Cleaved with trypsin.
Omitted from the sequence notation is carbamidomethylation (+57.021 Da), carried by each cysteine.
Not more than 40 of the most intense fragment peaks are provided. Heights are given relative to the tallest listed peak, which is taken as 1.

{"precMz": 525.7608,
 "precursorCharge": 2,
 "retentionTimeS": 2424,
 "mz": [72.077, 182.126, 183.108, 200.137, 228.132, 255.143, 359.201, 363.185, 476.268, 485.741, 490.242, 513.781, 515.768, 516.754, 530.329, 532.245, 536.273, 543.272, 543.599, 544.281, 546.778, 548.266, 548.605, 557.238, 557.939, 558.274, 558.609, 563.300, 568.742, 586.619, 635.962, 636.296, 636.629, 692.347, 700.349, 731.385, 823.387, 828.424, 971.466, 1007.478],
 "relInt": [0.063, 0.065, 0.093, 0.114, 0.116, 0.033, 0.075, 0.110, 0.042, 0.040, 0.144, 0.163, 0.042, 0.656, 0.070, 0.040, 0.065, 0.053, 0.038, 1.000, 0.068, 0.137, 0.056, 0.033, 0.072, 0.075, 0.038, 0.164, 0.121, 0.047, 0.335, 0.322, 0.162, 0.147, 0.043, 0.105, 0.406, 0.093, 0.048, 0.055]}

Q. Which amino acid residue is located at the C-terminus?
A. The residue is lysine (K).

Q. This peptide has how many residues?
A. 9 amino acid residues.

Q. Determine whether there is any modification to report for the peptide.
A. No modification to report.

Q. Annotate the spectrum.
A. y3 = 363.185, y4 = 476.268, y5 = 563.300, y6 = 692.347, y7 = 823.387, b2 = 228.132, b5-H2O = 557.238, a2 = 200.137, precursor-H2O++ = 516.754

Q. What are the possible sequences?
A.
1) QVMESLSEK	0.99

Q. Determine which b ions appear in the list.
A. b2.

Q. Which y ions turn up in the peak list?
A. y3, y4, y5, y6 and y7.

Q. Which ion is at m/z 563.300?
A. Ion: y5. m/z: 563.300. Corresponds to the last 5 residues (SLSEK), charge 1+.

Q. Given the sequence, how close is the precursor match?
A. +0.7 ppm, based on a calculated m/z of 525.7604.